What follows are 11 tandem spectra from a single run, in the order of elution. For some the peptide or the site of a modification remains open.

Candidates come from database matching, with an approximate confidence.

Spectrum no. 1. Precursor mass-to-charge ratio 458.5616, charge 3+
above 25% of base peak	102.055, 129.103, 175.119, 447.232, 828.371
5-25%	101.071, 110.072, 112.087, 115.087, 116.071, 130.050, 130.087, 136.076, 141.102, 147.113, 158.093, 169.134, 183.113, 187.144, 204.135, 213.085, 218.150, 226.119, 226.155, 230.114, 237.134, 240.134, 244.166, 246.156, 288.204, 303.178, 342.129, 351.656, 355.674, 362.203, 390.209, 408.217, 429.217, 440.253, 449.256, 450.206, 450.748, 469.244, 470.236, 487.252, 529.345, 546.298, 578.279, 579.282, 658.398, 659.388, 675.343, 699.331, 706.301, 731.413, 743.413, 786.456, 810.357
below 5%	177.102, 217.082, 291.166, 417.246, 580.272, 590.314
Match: KQETPDEVGSQR (prob. 99%)
Labelled peaks: y4+ at 447.23, y1+ at 175.12, imm. E at 102.06, b7+ at 828.37, y5+ at 546.30, b6+ at 699.33, b4+ at 487.25, imm. Q at 101.07, int PDE at 342.13, y3+ at 390.21, y1-NH3+ at 158.09, y6+ at 675.34, b2-NH3+ at 240.13, b4-H2O+ at 469.24, imm. R-NH3 at 112.09, y4-H2O+ at 429.22, b7-H2O+ at 810.36, y2+ at 303.18

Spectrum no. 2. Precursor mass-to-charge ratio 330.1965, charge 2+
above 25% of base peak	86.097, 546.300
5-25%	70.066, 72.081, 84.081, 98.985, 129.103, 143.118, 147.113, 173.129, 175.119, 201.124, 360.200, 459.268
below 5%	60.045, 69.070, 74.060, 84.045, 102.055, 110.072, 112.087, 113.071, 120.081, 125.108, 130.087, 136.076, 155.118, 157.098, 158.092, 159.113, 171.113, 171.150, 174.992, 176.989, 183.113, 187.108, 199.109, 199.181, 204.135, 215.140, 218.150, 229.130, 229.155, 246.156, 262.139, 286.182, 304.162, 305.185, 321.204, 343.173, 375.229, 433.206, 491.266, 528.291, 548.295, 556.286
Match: GVASGLR (prob. 25%) / LSLGGGR (prob. 5%) / something else (prob. 70%)
More than one peptide fits the precursor and some of the fragments.
Labelled peaks, assuming the first: imm. L/I at 86.10, imm. V at 72.08, a2+ at 129.10, y1+ at 175.12, int VA-CO at 143.12, int VA at 171.11, b2+ at 157.10, y1-NH3+ at 158.09, imm. S at 60.05, imm. R-NH3 at 112.09

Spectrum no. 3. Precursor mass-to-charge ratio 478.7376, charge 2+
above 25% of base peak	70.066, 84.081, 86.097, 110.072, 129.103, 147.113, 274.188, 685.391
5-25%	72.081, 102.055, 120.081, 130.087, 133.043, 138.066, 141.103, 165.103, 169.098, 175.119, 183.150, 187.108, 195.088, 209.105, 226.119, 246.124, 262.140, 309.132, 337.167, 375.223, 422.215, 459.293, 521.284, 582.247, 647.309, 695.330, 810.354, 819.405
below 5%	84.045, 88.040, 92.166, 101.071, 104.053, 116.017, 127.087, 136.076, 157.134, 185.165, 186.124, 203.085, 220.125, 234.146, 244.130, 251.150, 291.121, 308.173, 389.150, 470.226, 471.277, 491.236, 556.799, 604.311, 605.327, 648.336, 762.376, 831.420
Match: HGNLC[Carbamidomethyl]LDK (prob. 99%)
Labelled peaks: imm. H at 110.07, y1-H2O+ at 129.10, imm. L/I at 86.10, y1+ at 147.11, imm. K-NH3 at 84.08, y2+ at 262.14, y1-NH3+ at 130.09, b2+ at 195.09, y7+ at 819.41, b4+ at 422.22, b5+ at 582.25, imm. C(cam) at 133.04, b7+ at 810.35, b3+ at 309.13, y3+ at 375.22, b6+ at 695.33, b3-H2O+ at 291.12, precursor-NH3++ at 470.23, y6+ at 762.38, y2-H2O+ at 244.13, imm. D at 88.04, y5+ at 648.34, int C[Carbamidomethyl]LD at 389.15

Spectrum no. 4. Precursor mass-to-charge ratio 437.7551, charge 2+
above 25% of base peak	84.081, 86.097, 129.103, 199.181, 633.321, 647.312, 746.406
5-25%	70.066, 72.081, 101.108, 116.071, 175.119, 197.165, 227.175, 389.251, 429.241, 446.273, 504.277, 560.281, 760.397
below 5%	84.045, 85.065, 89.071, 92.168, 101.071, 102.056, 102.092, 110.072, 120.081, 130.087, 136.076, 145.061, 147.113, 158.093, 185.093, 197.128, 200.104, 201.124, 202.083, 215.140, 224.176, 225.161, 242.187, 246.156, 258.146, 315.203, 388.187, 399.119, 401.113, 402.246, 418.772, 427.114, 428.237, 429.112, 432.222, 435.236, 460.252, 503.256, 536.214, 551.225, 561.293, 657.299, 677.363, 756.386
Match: KLEDTIR (prob. 99%)
Labelled peaks: imm. K-NH3 at 84.08, imm. L/I at 86.10, y6+ at 746.41, y5+ at 633.32, y1+ at 175.12, precursor-NH3++ at 429.24, y3+ at 389.25, y4+ at 504.28, a1+ at 101.11, imm. E-H2O at 84.05, imm. E at 102.06, y1-NH3+ at 158.09, b2+ at 242.19, b2-H2O+ at 224.18, b2-NH3+ at 225.16

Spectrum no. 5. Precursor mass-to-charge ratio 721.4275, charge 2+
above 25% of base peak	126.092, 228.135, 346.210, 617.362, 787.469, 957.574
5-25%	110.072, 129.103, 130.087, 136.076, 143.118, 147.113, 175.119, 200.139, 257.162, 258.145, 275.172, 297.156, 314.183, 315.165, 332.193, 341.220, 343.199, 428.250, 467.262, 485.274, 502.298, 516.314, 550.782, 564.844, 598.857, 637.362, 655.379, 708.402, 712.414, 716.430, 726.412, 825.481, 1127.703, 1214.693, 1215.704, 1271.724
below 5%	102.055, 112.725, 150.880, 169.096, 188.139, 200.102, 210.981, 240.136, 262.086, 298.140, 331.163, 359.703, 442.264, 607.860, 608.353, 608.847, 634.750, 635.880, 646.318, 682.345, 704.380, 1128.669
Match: AKDIINAARASLAK (prob. 90%)
Labelled peaks: y8+ at 787.47, y7+ at 716.43, y1-H2O+ at 129.10, b3+ at 315.17, y1+ at 147.11, b6+ at 655.38, precursor-H2O++ at 712.41, b2+ at 200.14, y1-NH3+ at 130.09, int IIN at 341.22, y11+ at 1127.70, b6-H2O+ at 637.36, b4+ at 428.25, b7-H2O+ at 708.40, b3-H2O+ at 297.16, b7+ at 726.41, int ASLA at 343.20, y9-H2O++ at 442.26, b3-NH3+ at 298.14

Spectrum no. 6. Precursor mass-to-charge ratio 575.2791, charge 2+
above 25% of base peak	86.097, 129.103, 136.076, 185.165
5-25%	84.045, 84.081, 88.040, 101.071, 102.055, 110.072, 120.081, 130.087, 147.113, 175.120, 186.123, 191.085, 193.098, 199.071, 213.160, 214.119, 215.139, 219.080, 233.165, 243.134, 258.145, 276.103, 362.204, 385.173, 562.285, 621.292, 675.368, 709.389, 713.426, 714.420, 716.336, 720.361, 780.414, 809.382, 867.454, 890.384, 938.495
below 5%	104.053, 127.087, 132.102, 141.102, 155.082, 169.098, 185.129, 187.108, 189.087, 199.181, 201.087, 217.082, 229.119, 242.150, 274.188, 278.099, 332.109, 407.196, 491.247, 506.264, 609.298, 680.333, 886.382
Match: SQDVEALMEK (prob. 90%)
Labelled peaks: imm. L/I at 86.10, y1-H2O+ at 129.10, imm. K-NH3 at 84.08, y1+ at 147.11, imm. E-H2O at 84.05, imm. E at 102.06, imm. Q at 101.07, y6+ at 720.36, imm. D at 88.04, y1-NH3+ at 130.09, b2-NH3+ at 199.07, y2-H2O+ at 258.15, imm. M at 104.05, y3+ at 407.20

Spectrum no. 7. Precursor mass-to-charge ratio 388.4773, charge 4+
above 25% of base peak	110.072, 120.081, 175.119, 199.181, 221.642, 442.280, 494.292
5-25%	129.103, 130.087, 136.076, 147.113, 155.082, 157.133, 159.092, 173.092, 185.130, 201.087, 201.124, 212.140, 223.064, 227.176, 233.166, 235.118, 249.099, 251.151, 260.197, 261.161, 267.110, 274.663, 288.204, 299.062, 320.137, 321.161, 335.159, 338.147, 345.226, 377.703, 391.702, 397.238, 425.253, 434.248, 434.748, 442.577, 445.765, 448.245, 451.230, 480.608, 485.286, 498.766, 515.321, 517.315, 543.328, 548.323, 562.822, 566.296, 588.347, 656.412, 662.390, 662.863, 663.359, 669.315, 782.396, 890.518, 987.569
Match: LLAEHPPHLTPGIR (prob. 99%)
Labelled peaks: y4+ at 442.28, imm. H at 110.07, a2+ at 199.18, y9++ at 494.29, y1+ at 175.12, y4++ at 221.64, y3+ at 345.23, y7++ at 397.24, b8++ at 448.25, int AEH at 338.15, y6+ at 656.41, y5+ at 543.33, int HP at 235.12, y9+ at 987.57, int LA-CO at 157.13, y2+ at 288.20, y4-NH3+ at 425.25, y9-H2O++ at 485.29, b2+ at 227.18, int LA at 185.13, int EH at 267.11, int LAEH at 451.23, int HL at 251.15, int AEH-H2O at 320.14, y8++ at 445.77, int PG at 155.08, y8+ at 890.52, int EH-H2O at 249.10, y10++ at 562.82, y12++ at 662.86, int AE-CO at 173.09, int AE at 201.09

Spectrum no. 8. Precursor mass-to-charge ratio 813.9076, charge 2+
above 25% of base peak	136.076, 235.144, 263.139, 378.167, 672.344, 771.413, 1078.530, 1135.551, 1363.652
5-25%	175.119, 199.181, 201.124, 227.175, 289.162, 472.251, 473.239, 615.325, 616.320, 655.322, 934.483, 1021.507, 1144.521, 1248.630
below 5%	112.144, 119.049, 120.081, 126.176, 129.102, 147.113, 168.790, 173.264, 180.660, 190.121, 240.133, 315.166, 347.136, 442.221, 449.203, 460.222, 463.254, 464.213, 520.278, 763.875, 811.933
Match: no confident match
Seems to contain ions of: YVDLGGSYVGPTQNR [z=2] - y1+ at 175.12, b2+ at 263.14, y2+ at 289.16, b3+ at 378.17, y5+ at 615.33, y6+ at 672.34, y7+ at 771.41, y9+ at 1021.51, y10+ at 1078.53, y11+ at 1135.55, y12+ at 1248.63, y13+ at 1363.65

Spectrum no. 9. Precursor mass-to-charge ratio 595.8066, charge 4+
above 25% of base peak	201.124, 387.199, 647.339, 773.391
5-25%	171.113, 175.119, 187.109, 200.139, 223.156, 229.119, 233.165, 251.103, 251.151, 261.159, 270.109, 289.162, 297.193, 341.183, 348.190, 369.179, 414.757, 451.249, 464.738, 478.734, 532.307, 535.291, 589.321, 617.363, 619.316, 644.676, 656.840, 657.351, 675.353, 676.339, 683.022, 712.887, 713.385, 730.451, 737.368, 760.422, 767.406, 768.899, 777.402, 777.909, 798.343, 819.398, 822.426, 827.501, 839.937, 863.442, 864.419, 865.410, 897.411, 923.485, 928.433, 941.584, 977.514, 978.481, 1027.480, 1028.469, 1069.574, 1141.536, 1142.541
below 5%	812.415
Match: GLYDGPVHEVMLPAKPGSGTQAR (prob. 99%)
Labelled peaks: y8+ at 773.39, y8++ at 387.20, y11++ at 535.29, int PAK at 297.19, y21+++ at 737.37, y7+ at 676.34, y19+++ at 644.68, b2+ at 171.11, y20+++ at 683.02, y9++ at 451.25, int DGP at 270.11, y1+ at 175.12, y11+ at 1069.57, y13++ at 657.35, y6+ at 619.32, int DGPV at 369.18, y16++ at 839.94
Looks chimeric with: HLEINPDHPIVETLR [z=3] - b2+ at 251.15, y5+ at 617.36, y6+ at 730.45, b7+ at 819.40, y7+ at 827.50

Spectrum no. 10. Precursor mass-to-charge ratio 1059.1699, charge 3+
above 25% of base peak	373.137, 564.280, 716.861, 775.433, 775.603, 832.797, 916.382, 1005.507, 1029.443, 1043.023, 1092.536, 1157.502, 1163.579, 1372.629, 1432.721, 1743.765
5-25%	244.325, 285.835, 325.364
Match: DRPSESDELQTIQEDPTAASGGLDVMASQK (prob. 90%)
Labelled peaks: y11+ at 1092.54, y15+ at 1432.72, y15++ at 716.86, b10+ at 1157.50, b15+ at 1743.77, y12+ at 1163.58, b9+ at 1029.44, int QED at 373.14, y10+ at 1005.51, b8+ at 916.38, y5+ at 564.28

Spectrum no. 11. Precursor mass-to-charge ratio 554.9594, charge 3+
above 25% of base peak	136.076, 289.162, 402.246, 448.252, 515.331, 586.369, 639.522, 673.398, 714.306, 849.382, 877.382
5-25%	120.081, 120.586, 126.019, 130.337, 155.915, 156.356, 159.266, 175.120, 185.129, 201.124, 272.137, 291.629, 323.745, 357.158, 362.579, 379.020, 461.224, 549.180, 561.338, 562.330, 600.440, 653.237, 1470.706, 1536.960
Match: LPC[Carbamidomethyl]VEDYLSAILNR (prob. 99%)
Labelled peaks: y6+ at 673.40, y3+ at 402.25, y4+ at 515.33, b7+ at 877.38, y5+ at 586.37, imm. Y at 136.08, y2+ at 289.16, a7+ at 849.38, b6+ at 714.31, y1+ at 175.12, int LS at 201.12, int AI at 185.13, int PC[Carbamidomethyl]V at 357.16, y2-NH3+ at 272.14

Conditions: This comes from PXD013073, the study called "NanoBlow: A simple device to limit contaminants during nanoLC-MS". organism=Mus musculus. Sample details: material: brain tryptic digest; dose: 100 ng peptide injected. The digestion used trypsin. The fragmentation method was HCD, and the measurements were made on Q Exactive.